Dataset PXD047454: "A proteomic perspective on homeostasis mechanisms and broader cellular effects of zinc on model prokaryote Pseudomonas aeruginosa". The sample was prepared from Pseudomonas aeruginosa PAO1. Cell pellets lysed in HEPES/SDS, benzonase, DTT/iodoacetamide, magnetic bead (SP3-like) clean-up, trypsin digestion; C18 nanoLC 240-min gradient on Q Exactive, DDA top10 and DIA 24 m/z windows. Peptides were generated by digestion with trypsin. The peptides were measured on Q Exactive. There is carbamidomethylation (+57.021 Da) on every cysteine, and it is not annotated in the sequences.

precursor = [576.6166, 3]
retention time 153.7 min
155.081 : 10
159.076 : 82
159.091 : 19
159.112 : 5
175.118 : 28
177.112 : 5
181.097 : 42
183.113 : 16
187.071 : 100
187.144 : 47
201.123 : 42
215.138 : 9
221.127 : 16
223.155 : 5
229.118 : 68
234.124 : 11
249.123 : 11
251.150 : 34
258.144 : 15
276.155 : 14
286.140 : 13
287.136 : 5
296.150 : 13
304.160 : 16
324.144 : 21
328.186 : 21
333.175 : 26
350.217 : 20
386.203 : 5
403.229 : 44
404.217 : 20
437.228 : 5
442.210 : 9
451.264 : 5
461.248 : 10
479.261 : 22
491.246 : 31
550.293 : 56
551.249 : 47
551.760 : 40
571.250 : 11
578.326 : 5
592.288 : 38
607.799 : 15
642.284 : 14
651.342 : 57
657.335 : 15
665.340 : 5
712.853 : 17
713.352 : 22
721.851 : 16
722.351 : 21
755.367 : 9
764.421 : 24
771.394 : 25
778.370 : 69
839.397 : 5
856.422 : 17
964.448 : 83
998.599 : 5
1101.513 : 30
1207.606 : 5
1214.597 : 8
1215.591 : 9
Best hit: GEVEVLHWWTSAGEK
Chance of being right: 0.99
Alternative assignments: none
Modified residues: none
Molecular formula: C79H114N20O24
Calculated monoisotopic mass: 1726.8315 Da
Mass error: -2.0 ppm
Bond coverage: 12 of 14
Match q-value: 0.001
Taxon: Pseudomonas aeruginosa
Precursor neutral mass: 1726.828 Da
Cleavage: one end was not made by the enzyme
Residues the ladder does not order: G1-E2, E14-K15
Peaks accounted for: a2 at 159.08 | imm W at 159.09 | b2 at 187.07 | internal-EV-CO at 201.12 | internal-LH-CO at 223.16 | internal-EV at 229.12 | internal-LH at 251.15 | a3 at 258.14 | y2 at 276.16 | b3 at 286.14 | internal-HW-CO at 296.15 | internal-HW at 324.14 | internal-VEV at 328.19 | y3 at 333.18 | internal-VLH at 350.22 | y4-H2O at 386.20 | y4 at 404.22 | internal-LHW at 437.23 | internal-EVLH at 479.26 | y5 at 491.25 | y9²⁺ at 551.25 | y6 at 592.29 | y10²⁺ at 607.80 | y11²⁺ at 657.34 | y12-H2O²⁺ at 712.85 | y12-NH3²⁺ at 713.35 | y12²⁺ at 721.85 | y12²⁺ iso1 at 722.35 | y13²⁺ at 771.39 | y7 at 778.37 | y8 at 964.45 | y9 at 1101.51 | y10 at 1214.60 | y10 iso1 at 1215.59